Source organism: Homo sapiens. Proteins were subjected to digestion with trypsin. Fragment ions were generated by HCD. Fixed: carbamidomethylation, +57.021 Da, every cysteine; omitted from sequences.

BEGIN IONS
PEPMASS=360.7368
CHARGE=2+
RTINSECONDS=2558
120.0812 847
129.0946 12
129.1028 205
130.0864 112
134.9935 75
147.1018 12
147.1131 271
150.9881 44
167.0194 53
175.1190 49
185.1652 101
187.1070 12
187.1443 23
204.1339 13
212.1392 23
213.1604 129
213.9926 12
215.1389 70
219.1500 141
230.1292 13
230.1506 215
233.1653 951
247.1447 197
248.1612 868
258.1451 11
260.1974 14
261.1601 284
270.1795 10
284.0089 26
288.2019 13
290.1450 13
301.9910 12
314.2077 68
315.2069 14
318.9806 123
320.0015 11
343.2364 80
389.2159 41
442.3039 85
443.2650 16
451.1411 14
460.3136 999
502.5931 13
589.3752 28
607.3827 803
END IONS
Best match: LFVLTK, probability 45%; alternatively IFVLTK, probability 45%; alternatively LFVITK, probability 5%
Leucine and isoleucine cannot be told apart here.
Peaks accounted for (top candidate):
  120.0812 immonium F
  129.1028 y1-H2O
  130.0864 y1-NH3
  147.1131 y1
  185.1652 internal VL-CO
  187.1443 internal LT-CO
  213.1604 internal VL
  215.1389 internal LT
  219.1500 internal FV-CO
  230.1506 y2-H2O
  233.1653 a2
  247.1447 internal FV
  248.1612 y2
  261.1601 b2
  314.2077 internal VLT
  343.2364 y3-H2O
  442.3039 y4-H2O
  460.3136 y4
  589.3752 y5-H2O
  607.3827 y5